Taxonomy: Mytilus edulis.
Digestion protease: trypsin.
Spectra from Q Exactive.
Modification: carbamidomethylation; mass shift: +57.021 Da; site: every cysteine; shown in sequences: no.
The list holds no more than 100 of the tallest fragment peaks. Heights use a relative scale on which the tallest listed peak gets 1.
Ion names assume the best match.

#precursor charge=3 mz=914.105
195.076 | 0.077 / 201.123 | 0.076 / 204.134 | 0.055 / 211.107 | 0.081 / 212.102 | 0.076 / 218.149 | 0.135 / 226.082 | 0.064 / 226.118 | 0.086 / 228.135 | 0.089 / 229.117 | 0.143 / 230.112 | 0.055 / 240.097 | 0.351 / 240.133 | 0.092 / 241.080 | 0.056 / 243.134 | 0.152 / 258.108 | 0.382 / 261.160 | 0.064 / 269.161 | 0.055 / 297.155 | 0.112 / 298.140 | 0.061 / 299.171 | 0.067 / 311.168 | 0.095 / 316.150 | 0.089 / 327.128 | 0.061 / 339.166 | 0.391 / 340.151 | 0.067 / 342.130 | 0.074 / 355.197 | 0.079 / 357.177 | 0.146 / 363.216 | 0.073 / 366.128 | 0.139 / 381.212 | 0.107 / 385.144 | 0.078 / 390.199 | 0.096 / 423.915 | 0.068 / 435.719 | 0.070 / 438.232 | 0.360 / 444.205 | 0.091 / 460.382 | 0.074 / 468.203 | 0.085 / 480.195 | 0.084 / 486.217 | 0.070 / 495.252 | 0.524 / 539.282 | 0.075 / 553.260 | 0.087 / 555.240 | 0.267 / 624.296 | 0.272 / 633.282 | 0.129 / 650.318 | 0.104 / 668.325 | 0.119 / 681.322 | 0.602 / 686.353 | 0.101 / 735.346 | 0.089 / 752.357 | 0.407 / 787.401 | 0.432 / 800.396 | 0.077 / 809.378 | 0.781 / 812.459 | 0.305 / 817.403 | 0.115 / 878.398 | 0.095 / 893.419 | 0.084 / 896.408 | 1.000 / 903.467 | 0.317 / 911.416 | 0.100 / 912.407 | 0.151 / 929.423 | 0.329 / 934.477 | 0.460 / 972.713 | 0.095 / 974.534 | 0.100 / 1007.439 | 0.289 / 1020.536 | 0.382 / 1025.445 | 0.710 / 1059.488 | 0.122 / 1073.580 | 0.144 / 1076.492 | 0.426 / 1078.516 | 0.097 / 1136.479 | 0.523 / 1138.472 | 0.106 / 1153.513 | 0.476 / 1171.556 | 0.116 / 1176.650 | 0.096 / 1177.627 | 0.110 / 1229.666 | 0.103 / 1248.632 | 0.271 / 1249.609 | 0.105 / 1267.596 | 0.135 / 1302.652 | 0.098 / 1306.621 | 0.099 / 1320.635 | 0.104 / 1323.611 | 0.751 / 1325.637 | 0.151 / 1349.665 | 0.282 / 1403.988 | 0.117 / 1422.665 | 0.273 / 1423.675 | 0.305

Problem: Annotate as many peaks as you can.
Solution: 218.149 y2 +AK, 381.212 y3 +Y, 438.232 y4 +G, 495.252 y5 +G, 624.296 y6 +E, 681.322 y7 +G, 752.357 y8 +A, 809.378 y9 +G, 896.408 y10 +S, 1025.445 y11 +E, 1153.513 y12 +Q, 1323.611 y14 +GI, 1422.665 y15 +V, 258.108 b2 +EQ, 357.177 b3 +V, 486.217 b4 +E, 929.423 b9, 1076.492 b10 +F, 201.123 y2-NH3, 211.107 y4-NH3++, 878.398 y10-H2O, 1007.439 y11-H2O, 1136.479 y12-NH3, 240.097 b2-H2O, 241.080 b2-NH3, 339.166 b3-H2O, 340.151 b3-NH3, 468.203 b4-H2O, 555.240 b5-H2O, 668.325 b6-H2O, 911.416 b9-H2O, 912.407 b9-NH3, 1171.556 b11-H2O, 230.112 a2, 228.135 int(QV), 229.117 int(VE), 243.134 int(LE), 261.160 int(FL), 298.140 int(VES-H2O), 299.171 int(GIQ), 316.150 int(VES), 390.199 int(EFL), 444.205 int(QVES), 1423.675 y15 isotope

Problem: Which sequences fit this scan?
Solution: {"EQVESLGGEFLEVGIQESGAGEGGYAK": "confident"}

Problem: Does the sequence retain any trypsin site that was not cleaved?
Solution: Missed sites: 0.

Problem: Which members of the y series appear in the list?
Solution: y2, y3, y4, y5, y6, y7, y8, y9, y10, y11, y12, y14 and y15.

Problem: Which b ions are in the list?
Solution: b2, b3, b4, b9 and b10.

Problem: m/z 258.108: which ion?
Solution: m/z 258.108 is identified as b2, representing the first 2 residues (EQ), charge 1+.